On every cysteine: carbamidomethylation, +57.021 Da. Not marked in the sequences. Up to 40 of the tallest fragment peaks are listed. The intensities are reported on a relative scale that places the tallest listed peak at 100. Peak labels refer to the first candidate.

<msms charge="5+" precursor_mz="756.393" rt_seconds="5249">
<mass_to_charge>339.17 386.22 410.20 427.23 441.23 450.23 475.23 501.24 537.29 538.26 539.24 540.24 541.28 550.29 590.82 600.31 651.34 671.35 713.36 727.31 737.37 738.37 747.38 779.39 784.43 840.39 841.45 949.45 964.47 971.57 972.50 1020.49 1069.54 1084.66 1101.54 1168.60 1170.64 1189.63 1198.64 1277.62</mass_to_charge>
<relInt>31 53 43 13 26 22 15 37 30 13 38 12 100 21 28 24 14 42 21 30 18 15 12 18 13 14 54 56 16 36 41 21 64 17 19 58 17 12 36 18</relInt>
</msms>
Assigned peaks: {"537.29": "y4", "737.37": "y6", "949.45": "y8", "475.23": "y8^2", "1020.49": "y9", "1277.62": "y12", "964.47": "y18^2", "1069.54": "y20^2", "713.36": "y20^3", "1168.60": "y22^2", "779.39": "y22^3", "538.26": "b4", "651.34": "b5", "450.23": "b7^2", "550.29": "b9^2", "1198.64": "b10", "441.23": "b7-H2O^2", "541.28": "b9-H2O^2", "590.82": "b10-H2O^2", "1170.64": "a10"}
Candidate: M(ox)RPHIFTLSVPFPTPLEAEIAHGSLAPDAEPHQR (confidence 0.90)
PTMs: oxidation on M1
Explained intensity: 52%
Bonds covered: 13 of 33
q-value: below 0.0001
Order not shown by the fragments: M1-H4, F6-T7, L8-S9, P11-F12, P13-T14, P15-L16, E17-H22, G23-L25, P27-D28, A29-E30, P31-R34

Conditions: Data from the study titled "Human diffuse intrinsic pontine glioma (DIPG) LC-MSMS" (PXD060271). The sample material stems from Homo sapiens. The sample: material: cells; extract: anti-Flag immunoprecipitation. Proteins were cut into peptides with trypsin. Recorded with HCD fragmentation (instrument: Q Exactive HF).